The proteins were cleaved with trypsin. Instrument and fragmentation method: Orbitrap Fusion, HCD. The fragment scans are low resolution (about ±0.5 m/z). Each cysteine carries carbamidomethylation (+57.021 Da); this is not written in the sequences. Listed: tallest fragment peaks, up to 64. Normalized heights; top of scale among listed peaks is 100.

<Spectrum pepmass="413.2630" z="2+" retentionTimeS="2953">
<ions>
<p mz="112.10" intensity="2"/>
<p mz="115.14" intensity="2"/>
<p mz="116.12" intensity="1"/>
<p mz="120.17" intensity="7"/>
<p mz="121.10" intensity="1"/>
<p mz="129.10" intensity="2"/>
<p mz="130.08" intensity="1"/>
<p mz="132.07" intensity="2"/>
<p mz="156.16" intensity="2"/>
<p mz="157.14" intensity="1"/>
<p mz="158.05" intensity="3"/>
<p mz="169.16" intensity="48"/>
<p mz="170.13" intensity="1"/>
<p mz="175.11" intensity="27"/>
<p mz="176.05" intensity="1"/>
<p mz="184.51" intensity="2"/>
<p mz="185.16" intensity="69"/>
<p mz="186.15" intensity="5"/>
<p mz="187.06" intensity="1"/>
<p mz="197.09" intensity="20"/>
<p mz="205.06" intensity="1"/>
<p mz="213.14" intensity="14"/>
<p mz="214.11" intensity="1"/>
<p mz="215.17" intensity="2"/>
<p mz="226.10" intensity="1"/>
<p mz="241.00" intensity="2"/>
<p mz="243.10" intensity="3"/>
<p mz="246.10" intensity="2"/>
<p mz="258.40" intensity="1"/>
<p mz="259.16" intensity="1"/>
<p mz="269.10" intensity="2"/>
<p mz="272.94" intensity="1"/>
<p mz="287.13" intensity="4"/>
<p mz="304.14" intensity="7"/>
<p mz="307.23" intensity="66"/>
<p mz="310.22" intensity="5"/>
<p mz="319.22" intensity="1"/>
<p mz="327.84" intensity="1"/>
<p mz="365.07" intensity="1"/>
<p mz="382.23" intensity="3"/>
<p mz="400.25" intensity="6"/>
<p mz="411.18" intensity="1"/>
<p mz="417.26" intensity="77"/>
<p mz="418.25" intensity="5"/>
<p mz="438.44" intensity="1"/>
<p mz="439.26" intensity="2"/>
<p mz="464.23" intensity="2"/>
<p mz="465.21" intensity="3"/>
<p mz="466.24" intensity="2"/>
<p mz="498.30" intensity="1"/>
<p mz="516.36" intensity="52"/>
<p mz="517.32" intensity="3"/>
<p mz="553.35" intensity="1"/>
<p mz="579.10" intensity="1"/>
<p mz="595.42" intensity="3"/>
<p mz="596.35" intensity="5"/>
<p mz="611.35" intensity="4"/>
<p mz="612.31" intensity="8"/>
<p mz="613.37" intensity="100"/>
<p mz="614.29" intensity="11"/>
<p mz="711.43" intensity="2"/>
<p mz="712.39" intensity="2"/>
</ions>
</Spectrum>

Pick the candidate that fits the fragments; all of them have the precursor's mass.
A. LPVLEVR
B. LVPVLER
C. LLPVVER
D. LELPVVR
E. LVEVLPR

Candidate B.

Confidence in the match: 99%
Interpreted peaks: y1-NH3 (158.05); y1 (175.11); a2 (185.16); b2 (213.14); y2-NH3 (287.13); y2 (304.14); y5(2+) (307.23); b3 (310.22); y3-NH3 (400.25); y3 (417.26); y3 iso1 (418.25); y4 (516.36); y4 iso1 (517.32); y5-H2O (595.42); y5-NH3 (596.35); y5 (613.37); y5 iso1 (614.29); y6 (712.39)